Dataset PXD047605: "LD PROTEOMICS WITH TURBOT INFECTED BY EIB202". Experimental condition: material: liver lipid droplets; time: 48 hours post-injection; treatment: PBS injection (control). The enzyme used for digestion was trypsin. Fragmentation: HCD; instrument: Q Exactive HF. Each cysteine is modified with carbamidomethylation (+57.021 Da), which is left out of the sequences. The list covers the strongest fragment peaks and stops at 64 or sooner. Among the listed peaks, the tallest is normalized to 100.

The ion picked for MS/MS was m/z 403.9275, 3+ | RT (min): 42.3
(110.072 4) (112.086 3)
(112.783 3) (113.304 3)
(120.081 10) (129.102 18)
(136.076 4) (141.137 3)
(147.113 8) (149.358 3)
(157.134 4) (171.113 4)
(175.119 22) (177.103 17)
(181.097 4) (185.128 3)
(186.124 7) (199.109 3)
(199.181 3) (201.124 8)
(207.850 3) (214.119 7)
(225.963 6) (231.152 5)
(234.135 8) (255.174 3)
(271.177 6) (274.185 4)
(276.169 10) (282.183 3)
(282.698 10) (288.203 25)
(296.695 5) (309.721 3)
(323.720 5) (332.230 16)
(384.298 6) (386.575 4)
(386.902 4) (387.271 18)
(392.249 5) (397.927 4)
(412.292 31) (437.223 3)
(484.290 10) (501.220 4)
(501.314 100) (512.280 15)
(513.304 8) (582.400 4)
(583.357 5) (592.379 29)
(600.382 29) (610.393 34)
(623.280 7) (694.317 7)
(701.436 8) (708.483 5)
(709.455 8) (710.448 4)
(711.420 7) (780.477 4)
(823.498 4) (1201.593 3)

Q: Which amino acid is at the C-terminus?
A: It is arginine (R).

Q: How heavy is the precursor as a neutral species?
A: 1208.761 Da, which is the difference m/z − 1.00728 multiplied by 3.

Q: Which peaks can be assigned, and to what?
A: 175.119 -> y1, 288.203 -> y2, 387.271 -> y3, 501.314 -> y4, 600.382 -> y5, 701.436 -> y6, 412.292 -> b4, 255.174 -> b5 2+, 610.393 -> b6, 709.455 -> b7, 823.498 -> b8, 271.177 -> y2-NH3, 484.290 -> y4-NH3, 583.357 -> y5-NH3, 780.477 -> y7-H2O, 282.183 -> b3-NH3, 592.379 -> b6-H2O, 296.695 -> b6-H2O 2+, 384.298 -> a4, 582.400 -> a6, 397.927 -> precursor-H2O 3+, 171.113 -> LG internal, 181.097 -> PT-H2O internal, 186.124 -> VN-CO internal, 199.109 -> PT internal, 201.124 -> TV internal, 214.119 -> VN internal, 112.086 -> imm. R-NH3

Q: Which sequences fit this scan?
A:
- KLGLPTVNVLR | 0.99

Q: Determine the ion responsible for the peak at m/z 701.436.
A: m/z 701.436 is identified as y6, representing the last 6 residues (TVNVLR), charge 1+.

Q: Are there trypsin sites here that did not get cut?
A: 1, on the C-terminal side of K1.

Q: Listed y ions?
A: y1, y2, y3, y4, y5 and y6.

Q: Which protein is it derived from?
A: glucuronosyltransferase (LOC118311775, A0A8D3ANA1), residues 210 to 220; number of other genes with the same peptide: 2.